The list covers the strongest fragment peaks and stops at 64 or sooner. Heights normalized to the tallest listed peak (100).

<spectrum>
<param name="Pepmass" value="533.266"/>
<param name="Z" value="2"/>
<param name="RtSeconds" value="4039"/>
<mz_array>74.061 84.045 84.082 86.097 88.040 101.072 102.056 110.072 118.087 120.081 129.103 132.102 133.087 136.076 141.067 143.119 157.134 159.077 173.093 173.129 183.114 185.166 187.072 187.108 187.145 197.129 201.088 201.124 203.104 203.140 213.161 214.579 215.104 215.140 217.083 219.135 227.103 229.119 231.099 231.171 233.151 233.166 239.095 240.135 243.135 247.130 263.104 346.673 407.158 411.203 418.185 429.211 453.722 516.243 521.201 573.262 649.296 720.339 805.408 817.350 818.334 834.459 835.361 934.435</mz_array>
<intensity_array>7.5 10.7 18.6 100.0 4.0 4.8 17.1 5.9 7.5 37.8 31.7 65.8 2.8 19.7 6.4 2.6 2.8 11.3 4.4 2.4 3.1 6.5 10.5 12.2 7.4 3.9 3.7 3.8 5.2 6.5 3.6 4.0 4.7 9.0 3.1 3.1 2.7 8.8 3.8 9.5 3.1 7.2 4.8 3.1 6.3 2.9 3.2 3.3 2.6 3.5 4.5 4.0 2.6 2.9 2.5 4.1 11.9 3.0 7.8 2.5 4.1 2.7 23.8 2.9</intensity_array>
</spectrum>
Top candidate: GEKNSGFDVL
Estimated probability: 99%
Modifications: none | Share of listed intensity explained: 61% | Bond coverage: 7 of 9 | Source protein: F-BAR domain only protein 2 (FCHO2, Q0JRZ9) | Location: 12-21 | Protein's organism: Homo sapiens | Measured neutral mass: 1064.517 Da
Assigned peaks:
ion	m/z
immonium L/I	86.097
y1+	132.102
immonium F	120.081
b8+	835.361
immonium K-NH3	84.082
immonium E	102.056
internal DV-CO	187.108
a2+	159.077
immonium E-H2O	84.045
b2+	187.072
y2+	231.171
internal DV	215.104
b8++	418.185
b8-NH3+	818.334
b6+	573.262
b4+	429.211
immonium D	88.040
y2-H2O+	213.161
b4-H2O+	411.203
internal FD	263.104
b7+	720.339
b5+	516.243
b9+	934.435
internal SGFD	407.158
b8-H2O+	817.350

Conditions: Material from Homo sapiens was analysed. Experimental condition: strain: HAP1; material: cultured cells; extract: HLA class I immunopeptides (W6/32 immunoprecipitation). No protease was added before measurement. MS2 spectra: HCD, acquired on Q Exactive HF.